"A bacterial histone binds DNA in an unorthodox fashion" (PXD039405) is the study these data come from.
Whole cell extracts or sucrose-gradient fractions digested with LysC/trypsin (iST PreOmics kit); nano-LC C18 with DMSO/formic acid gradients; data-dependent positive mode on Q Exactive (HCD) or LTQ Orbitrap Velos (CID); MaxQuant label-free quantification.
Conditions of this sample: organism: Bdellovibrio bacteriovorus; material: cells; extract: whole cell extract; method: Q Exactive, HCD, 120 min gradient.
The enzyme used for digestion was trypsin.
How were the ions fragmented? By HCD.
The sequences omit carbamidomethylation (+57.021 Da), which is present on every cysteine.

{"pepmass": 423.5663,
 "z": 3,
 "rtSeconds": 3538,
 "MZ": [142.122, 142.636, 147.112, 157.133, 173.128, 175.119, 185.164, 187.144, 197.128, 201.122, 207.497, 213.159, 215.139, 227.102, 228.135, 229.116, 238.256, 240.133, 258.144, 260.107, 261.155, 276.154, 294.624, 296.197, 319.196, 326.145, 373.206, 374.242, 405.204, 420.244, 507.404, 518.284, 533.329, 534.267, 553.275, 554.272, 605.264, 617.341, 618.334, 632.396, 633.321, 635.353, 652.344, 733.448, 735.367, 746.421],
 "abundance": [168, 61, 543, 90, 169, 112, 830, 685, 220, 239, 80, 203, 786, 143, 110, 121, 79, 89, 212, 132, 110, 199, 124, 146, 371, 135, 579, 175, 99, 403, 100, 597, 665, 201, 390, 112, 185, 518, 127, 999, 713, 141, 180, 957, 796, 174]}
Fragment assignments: 147.11 [y1], 258.14 [y2-H2O], 276.15 [y2], 326.15 [b3], 405.20 [y3], 518.28 [y4], 553.28 [b5], 617.34 [y5], 652.34 [b6]
Possible sequences:
  TSHINVVLEEK | 99%
Modified residues: none
Molecular formula: C55H93N15O19
Error: -0.1 ppm
Share of listed intensity explained: 20%
Backbone bonds with an ion: 7 of 10
Protein match: Large ribosomal subunit protein uL22 (rplV, Q6MJ19)
Stretches of unproven order: T1-H3, I4-N5